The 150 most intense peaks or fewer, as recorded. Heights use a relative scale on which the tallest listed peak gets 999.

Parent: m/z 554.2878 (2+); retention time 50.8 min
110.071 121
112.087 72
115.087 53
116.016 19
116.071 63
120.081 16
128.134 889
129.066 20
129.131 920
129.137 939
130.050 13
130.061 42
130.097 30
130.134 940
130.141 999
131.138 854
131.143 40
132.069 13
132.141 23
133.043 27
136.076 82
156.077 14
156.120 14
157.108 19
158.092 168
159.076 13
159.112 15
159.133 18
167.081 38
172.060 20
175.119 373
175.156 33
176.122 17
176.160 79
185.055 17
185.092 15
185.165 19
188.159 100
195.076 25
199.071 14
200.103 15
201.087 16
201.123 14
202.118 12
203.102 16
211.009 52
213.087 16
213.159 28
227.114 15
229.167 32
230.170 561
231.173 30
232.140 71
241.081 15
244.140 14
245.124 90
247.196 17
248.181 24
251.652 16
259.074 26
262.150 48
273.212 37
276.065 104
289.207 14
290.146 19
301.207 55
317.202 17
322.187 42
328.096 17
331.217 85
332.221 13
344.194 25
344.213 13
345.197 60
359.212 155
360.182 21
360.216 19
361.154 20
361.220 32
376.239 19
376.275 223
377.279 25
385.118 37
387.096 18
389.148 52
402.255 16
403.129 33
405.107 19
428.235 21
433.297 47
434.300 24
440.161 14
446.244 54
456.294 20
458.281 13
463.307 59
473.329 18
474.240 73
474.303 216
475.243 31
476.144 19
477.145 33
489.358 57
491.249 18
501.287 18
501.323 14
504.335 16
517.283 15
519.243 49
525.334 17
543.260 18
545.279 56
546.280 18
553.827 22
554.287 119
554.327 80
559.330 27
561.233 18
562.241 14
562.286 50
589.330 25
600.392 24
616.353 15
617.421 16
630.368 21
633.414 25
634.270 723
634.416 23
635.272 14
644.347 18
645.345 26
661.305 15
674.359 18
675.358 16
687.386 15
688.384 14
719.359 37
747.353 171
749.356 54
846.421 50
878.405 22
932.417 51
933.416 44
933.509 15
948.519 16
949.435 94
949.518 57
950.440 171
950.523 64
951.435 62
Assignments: 175.119 [y1 +R]; 262.150 [y2 +S]; 361.220 [y3 +V]; 474.303 [y4 +I]; 589.330 [y5 +D]; 749.356 [y6 +C(+57.02)]; 359.212 [b1 +(+229.16)-E]; 519.243 [b2 +C(+57.02)]; 634.270 [b3 +D]; 747.353 [b4 +I]; 846.421 [b5 +V]; 157.108 [y1-H2O]; 158.092 [y1-NH3]; 244.140 [y2-H2O]; 245.124 [y2-NH3]; 344.194 [y3-NH3]; 456.294 [y4-H2O]; 331.217 [a1]; 491.249 [a2]; 719.359 [a4]; 545.279 [p-H2O++]; 554.287 [p++]; 389.148 [internal-C(+57.02)DI]; 112.087 [R-NH3 immonium]; 133.043 [C(cam) immonium]; 230.170 [cleaved tag]; 128.134 [reporter]; 129.131 [reporter]; 129.137 [reporter]; 130.134 [reporter]; 130.141 [reporter]; 131.138 [reporter]; 131.143 [reporter]; 132.141 [reporter M+1]; 176.122 [y1 M+1]; 231.173 [cleaved tag M+1]; 332.221 [a1 M+1]; 360.216 [b1 M+1]; 635.272 [b3 M+1]
Suggested sequence: (+229.16)-EC(+57.02)DIVSR, 0.99
Modified residues: a TMT 6/10/11-plex tag on the N-terminus and carbamidomethylation on C2
Calculated monoisotopic mass: 1106.5593 Da
Error: +1.6 ppm
Observed mass: 1106.561 Da
Order not fixed by the main ion series: none

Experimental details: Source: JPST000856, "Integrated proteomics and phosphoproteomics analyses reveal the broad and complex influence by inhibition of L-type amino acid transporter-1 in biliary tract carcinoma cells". organism=Homo sapiens. Sample details: strain: KKU-213; material: biliary tract cancer cells; extract: whole proteome. Proteolysis was carried out with trypsin. Instrument for these spectra: Q Exactive.